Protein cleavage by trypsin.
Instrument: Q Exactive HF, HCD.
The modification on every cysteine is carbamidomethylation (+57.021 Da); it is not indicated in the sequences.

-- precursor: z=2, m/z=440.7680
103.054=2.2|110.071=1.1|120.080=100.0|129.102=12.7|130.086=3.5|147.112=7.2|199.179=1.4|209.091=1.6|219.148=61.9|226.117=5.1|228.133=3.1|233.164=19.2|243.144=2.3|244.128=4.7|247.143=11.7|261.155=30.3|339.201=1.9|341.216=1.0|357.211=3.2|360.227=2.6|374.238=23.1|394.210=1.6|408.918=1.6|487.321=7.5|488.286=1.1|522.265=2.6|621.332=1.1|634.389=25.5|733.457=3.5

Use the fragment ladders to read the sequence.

Neutral mass 879.521 Da (precursor m/z 440.7680, 2+).

y ladder, read from the C-terminal end, beginning with water plus a proton (19.018):
y1 147.112: +128.094 = K
y2 261.155: +114.043 = N
y3 374.238: +113.083 = L/I
y4 487.321: +113.083 = L/I
y5 634.389: +147.068 = F
y6 733.457: +99.068 = V
Gap from the last y ion to MH+: 147.07 = F

b-ion series, N-terminus onward, starting at 1.007 (a proton):
b2 247.143: +246.136 = a gap that may be F + V (this step gives no order)
b3 394.210: +147.067 = F

The spectrum matches FVFILNK, whose calculated mass is 879.522 Da. Note that the steps do not separate L from I.

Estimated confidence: almost certain
Peak annotations:
| m/z | ion |
|---|---|
| 120.080 | immonium F |
| 129.102 | y1-18 |
| 130.086 | y1-17 |
| 147.112 | y1 |
| 219.148 | a2 |
| 228.133 | LN internal |
| 243.144 | y2-18 |
| 244.128 | y2-17 |
| 247.143 | b2 |
| 261.155 | y2 |
| 341.216 | ILN internal |
| 357.211 | y3-17 |
| 360.227 | VFI internal |
| 374.238 | y3 |
| 394.210 | b3 |
| 487.321 | y4 |
| 488.286 | FILN internal |
| 634.389 | y5 |
| 733.457 | y6 |